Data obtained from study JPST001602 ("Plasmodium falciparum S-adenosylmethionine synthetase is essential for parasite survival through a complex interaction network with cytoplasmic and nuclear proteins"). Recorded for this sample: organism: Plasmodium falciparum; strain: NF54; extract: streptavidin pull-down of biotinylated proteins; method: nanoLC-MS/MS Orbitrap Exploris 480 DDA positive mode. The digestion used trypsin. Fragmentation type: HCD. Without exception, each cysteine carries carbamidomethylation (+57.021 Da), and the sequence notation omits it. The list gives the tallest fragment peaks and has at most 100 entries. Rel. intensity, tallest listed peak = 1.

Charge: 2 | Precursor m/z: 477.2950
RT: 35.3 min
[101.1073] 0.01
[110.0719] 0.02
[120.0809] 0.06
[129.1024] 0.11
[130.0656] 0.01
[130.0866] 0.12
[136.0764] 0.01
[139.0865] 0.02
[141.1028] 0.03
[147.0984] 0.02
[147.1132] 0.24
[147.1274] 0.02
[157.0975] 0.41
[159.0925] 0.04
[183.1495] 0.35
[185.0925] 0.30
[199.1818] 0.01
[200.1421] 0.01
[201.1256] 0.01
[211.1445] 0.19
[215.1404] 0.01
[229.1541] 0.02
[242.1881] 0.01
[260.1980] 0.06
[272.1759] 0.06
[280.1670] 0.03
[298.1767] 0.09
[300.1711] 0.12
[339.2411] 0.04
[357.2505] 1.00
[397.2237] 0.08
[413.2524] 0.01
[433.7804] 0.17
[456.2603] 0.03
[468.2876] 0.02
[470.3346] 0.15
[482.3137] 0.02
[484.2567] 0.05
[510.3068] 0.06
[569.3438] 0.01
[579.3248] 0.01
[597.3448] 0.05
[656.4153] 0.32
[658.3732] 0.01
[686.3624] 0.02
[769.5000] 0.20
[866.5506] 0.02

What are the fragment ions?
y(1): 147.11
y(2): 260.20
y(3): 357.25
y(4): 470.33
y(5): 656.42
y(6): 769.50
y(7): 866.55
y(7)²⁺: 433.78
b(2): 185.09
b(3): 298.18
b(4): 484.26
b(5): 597.34
y(1)-H2O: 129.10
y(1)-NH3: 130.09
y(2)-H2O: 242.19
y(3)-H2O: 339.24
b(3)-H2O: 280.17
b(5)-H2O: 579.32
a(2): 157.10
a(4): 456.26
a(5): 569.34
p-H2O²⁺: 468.29
internal PI-CO: 183.15
internal PI: 211.14
internal IW-CO: 272.18
internal IW: 300.17
internal PIW: 397.22
internal IWI: 413.25
internal PIWI: 510.31
Imm-K: 101.11
Imm-W: 159.09

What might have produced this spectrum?
SPIWIPLK
Match probability: 99%